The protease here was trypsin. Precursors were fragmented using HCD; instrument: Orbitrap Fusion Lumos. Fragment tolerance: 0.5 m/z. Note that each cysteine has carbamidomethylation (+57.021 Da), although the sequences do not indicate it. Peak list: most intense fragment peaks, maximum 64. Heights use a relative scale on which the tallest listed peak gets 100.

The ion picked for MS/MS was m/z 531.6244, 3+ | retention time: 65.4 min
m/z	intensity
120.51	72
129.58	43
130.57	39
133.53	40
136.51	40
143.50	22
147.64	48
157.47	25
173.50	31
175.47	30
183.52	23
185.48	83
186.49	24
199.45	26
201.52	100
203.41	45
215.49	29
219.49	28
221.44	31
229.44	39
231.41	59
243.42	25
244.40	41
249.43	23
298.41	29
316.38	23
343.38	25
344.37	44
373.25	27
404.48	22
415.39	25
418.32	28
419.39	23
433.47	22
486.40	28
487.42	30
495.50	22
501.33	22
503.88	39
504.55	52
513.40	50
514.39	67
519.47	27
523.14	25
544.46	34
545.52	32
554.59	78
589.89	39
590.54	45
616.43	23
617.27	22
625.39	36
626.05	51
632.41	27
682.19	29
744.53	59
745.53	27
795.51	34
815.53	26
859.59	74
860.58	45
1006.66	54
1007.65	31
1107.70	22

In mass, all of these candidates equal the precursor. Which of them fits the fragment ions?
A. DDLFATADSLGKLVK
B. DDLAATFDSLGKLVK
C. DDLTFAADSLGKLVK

B, sequence DDLAATFDSLGKLVK. Matched fragment ions of the b and y series: 10 for A, 17 for B and 11 for C.

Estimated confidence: 99%
Assigned peaks: 487.42 = y4 | 244.40 = y4(2+) | 544.46 = y5 | 744.53 = y7 | 373.25 = y7(2+) | 859.59 = y8 | 1006.66 = y9 | 503.88 = y9(2+) | 1107.70 = y10 | 554.59 = y10(2+) | 589.89 = y11(2+) | 625.39 = y12(2+) | 682.19 = y13(2+) | 486.40 = b5 | 616.43 = y12-H2O(2+) | 745.53 = y7+i | 860.58 = y8+i | 1007.65 = y9+i